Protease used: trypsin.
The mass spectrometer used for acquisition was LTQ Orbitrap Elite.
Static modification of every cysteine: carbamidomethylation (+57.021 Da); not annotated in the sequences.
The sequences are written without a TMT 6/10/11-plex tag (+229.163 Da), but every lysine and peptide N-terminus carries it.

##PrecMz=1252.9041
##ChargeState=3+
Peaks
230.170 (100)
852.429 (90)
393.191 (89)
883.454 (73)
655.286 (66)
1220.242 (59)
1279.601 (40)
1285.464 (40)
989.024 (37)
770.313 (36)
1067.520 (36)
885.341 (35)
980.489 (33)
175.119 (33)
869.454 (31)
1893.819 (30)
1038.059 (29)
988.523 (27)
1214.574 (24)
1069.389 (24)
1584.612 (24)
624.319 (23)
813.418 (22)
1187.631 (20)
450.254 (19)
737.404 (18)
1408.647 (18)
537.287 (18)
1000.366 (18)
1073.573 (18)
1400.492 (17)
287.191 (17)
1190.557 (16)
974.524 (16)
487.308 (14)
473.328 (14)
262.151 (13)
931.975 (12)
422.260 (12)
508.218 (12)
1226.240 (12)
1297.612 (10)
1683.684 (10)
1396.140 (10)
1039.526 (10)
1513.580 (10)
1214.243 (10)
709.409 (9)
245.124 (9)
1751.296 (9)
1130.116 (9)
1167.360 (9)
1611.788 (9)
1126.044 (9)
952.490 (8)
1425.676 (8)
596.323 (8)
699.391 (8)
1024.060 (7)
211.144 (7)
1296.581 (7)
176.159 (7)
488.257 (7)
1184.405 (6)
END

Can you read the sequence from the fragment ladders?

The precursor sits at m/z 1252.9041 with charge 3+, so the neutral mass is 3755.690 Da.

y ions, from the C-terminus, starting at water plus a proton (19.018):
y1 175.119: +156.101 = R
y2 262.151: +87.032 = S
y3 393.191: +131.040 = M
y4 508.218: +115.027 = D
y5 655.286: +147.068 = F
y6 770.313: +115.027 = D
y7 885.341: +115.028 = D
y8 1000.366: +115.025 = D
y9 1167.360: +166.994 = S(+79.97)
Last y ion to MH+: 2589.34 = a gap, not read here

b ions read from the N-terminal end; the starting point is a proton (1.007):
b1 287.191: +286.184 = G with the terminal +229.16
b2 450.254: +163.063 = Y
b3 537.287: +87.033 = S
b4 624.319: +87.032 = S
b5 737.404: +113.085 = L/I
b6 852.429: +115.025 = D
b7 980.489: +128.060 = Q
b8 1067.520: +87.031 = S
b10 1279.601: +212.081 = a mass that would fit D + P
b11 1408.647: +129.046 = E

Joining the ladders at b 1408.647 and y 1167.360: 1181.70 = a gap, not read here

Reading, N- to C-terminus: GYSSLDQS<gap 212.081>E<gap 1181.70>S(+79.97)DDDFDMSR (unresolved stretches are given as masses). L stands for leucine or isoleucine, which have the same mass.

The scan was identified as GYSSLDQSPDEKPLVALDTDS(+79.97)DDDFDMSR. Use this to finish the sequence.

Gap 212.081 -> PD (212.080)
Gap 1181.70 -> K(+229.16)PLVALDTD (1181.686)
Total: 3755.680 Da calculated, 3755.690 Da from the precursor.

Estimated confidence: 0.99
Assignments:
175.12	y1
262.15	y2
393.19	y3
508.22	y4
655.29	y5
770.31	y6
885.34	y7
1000.37	y8
1167.36	y9
287.19	b1
450.25	b2
537.29	b3
624.32	b4
737.40	b5
852.43	b6
980.49	b7
1067.52	b8
1279.60	b10
1408.65	b11
883.45	b12++
931.98	b13++
988.52	b14++
1038.06	b15++
1073.57	b16++
1130.12	b17++
1187.63	b18++
245.12	y2-NH3
1069.39	y9-H3PO4
1184.41	y10-H3PO4
1285.46	y11-H3PO4
1400.49	y12-H3PO4
1513.58	y13-H3PO4
1584.61	y14-H3PO4
1683.68	y15-H3PO4
1893.82	y17-H3PO4
1126.04	y18-H3PO4++
1190.56	y19-H3PO4++
422.26	a2
596.32	a4
709.41	a5
952.49	a7
1039.53	a8
1220.24	p-H3PO4+++
211.14	int(PL)
487.31	int(EK)
699.39	int(PDEK)
230.17	intact tag
989.02	b14++ iso1